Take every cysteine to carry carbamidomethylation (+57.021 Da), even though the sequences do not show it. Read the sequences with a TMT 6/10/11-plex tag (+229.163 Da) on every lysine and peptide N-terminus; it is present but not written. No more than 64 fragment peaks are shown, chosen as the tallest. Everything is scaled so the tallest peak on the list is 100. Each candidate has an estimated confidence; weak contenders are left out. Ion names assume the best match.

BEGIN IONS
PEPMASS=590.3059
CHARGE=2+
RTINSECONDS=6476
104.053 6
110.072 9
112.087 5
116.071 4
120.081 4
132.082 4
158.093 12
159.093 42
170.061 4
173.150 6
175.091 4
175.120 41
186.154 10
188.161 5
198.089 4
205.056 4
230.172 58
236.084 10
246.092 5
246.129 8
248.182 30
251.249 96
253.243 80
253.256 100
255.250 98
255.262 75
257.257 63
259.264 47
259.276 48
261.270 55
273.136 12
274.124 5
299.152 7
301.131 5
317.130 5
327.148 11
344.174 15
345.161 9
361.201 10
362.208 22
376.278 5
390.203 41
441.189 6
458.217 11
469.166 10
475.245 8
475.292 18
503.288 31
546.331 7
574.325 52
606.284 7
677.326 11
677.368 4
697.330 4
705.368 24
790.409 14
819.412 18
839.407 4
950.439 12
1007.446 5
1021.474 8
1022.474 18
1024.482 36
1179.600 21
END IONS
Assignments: [(175.120, "y1+"), (361.201, "y2+"), (475.245, "y3+"), (606.284, "y4+"), (677.326, "y5+"), (790.409, "y6+"), (390.203, "b1+"), (503.288, "b2+"), (574.325, "b3+"), (705.368, "b4+"), (819.412, "b5+"), (158.093, "y1-NH3+"), (344.174, "y2-NH3+"), (458.217, "y3-NH3+"), (362.208, "a1+"), (475.292, "a2+"), (546.331, "a3+"), (677.368, "a4+"), (1179.600, "precursor+"), (317.130, "AMN internal"), (104.053, "imm M"), (112.087, "imm R-NH3"), (159.093, "imm W"), (230.172, "whole tag")]
Candidate: CIAMNWR
Confidence: very high
Lower-ranked matches: none in contention
Formula: C48[13C]4H83N14[15N]O12S2
Calculated monoisotopic mass: 1178.5892 Da
Error: +6.9 ppm
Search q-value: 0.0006

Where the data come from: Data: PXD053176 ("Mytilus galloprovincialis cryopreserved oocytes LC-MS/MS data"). Organism of origin: Mytilus galloprovincialis. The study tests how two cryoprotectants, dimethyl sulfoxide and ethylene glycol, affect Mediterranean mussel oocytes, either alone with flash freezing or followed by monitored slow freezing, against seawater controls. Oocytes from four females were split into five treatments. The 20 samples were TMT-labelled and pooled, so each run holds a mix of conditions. Conditions of this sample: material: oocytes; multiplexed conditions: seawater control, DMSO 1.5 M, ethylene glycol 1.5 M, each cryoprotectant with flash freezing or monitored slow freezing; fraction: 8. The protease used was trypsin. The instrument used was LTQ Orbitrap Elite.